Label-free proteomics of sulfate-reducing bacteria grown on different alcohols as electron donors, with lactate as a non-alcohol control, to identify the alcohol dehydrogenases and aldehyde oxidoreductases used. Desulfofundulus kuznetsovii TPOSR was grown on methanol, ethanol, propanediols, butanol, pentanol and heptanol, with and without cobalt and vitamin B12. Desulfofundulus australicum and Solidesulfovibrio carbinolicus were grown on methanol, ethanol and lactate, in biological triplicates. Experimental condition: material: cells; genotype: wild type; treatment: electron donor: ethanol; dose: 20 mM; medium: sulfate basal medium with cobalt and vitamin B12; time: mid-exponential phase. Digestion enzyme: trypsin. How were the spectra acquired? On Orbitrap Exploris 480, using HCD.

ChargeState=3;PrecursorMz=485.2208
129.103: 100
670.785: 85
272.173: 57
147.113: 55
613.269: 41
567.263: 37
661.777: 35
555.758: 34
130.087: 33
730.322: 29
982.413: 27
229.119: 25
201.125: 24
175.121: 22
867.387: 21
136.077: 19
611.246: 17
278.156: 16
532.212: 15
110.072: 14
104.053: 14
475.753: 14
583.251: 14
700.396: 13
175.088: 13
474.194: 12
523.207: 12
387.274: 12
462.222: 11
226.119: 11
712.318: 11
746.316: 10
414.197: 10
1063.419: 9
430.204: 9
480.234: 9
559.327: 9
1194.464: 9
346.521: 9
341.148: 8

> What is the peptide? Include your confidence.
* LDDKDHYSWM[Oxidation]K - 90%
* LDDKDHYSW[Oxidation]MK - 5%
Localization is not certain.

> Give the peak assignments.
ion	m/z
M immonium	104.053
H immonium	110.072
y1-H2O	129.103
y1-NH3	130.087
Y immonium	136.077
y1	147.113
a2	201.125
b2	229.119
y3-H2O	462.222
y3	480.234
y8^2	555.758
y4	567.263
y9^2	613.269
y10-H2O^2	661.777
y10^2	670.785
y5-H2O	712.318
y5	730.322
y6	867.387
y7	982.413